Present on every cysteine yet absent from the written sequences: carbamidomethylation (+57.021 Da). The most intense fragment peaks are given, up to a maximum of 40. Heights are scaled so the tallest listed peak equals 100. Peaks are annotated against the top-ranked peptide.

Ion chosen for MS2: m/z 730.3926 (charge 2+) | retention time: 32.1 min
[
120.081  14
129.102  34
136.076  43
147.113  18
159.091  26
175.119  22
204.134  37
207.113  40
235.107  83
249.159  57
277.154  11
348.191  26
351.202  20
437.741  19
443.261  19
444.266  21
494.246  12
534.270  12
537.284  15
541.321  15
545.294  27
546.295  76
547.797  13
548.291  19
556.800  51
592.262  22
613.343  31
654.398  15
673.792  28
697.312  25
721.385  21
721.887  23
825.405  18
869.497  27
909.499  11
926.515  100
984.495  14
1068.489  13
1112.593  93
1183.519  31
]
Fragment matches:
- y8, 926.515
- y9, 1112.593
- b2, 235.107
- y9++, 556.800
- a2, 207.113
- y1-H2O, 129.102
- y10++, 613.343
- y7, 869.497
- b3, 348.191
- imm W, 159.091
- precursor-H2O++ iso1, 721.887
- precursor-H2O++, 721.385
- y9-NH3++, 548.291
- y1, 147.113
- y4, 541.321
- y5, 654.398
- imm F, 120.081
- y9-H2O++, 547.797
- b4, 534.270
Candidates:
  SFIWGSQLTRHK | 0.99
Precursor mass error: -1.7 ppm
Explained intensity: 55%
Backbone bonds with an ion: 7 of 11
Measured neutral mass: 1458.771 Da

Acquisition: Sample details: run type: standard. Precursors were fragmented using HCD. The peptides are synthetic standards.